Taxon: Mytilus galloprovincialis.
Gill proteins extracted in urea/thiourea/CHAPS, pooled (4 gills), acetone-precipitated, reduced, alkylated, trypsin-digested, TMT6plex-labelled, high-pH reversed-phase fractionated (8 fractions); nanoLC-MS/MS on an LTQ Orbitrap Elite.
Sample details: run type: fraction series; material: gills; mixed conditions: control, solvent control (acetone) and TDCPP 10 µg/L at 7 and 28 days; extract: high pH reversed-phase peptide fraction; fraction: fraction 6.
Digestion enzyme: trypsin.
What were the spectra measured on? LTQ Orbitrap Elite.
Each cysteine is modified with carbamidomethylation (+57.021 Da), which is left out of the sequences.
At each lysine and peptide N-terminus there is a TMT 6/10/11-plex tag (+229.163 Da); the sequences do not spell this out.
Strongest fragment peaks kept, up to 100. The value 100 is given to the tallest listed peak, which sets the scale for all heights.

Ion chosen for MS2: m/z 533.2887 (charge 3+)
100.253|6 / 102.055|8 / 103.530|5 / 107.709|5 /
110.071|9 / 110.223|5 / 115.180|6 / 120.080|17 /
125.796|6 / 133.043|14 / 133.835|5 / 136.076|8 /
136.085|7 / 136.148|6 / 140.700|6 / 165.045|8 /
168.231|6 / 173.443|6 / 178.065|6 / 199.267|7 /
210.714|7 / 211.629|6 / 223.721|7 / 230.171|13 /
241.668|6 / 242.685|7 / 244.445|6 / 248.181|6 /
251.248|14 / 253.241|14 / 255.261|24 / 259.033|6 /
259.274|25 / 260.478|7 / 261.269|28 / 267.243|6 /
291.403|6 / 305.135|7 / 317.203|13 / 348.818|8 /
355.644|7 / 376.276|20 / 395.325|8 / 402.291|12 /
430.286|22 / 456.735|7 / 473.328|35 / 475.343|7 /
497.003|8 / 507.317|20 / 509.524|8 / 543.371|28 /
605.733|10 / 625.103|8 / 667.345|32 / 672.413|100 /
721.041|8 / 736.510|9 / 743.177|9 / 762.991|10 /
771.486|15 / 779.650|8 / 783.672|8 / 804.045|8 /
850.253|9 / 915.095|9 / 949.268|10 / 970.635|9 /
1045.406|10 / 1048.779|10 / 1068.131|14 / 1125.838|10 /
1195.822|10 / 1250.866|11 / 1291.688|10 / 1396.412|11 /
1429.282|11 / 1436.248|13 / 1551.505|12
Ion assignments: b(4) = 672.413; y(3) = 667.345; b(3) = 543.371; b(2) = 430.286; y(1) = 376.276; y(2) = 507.317; b(5) = 771.486; Imm-C(cam) = 133.043; b(1) = 317.203; whole tag = 230.171; a(2) = 402.291; Imm-E = 102.055
Likeliest peptide: SLLEVCCMK, very high, 99%
Elemental formula: C62[13C]8H122N14[15N]2O19S3
Backbone bonds with an ion: 8 of 8
Measured neutral mass: 1596.844 Da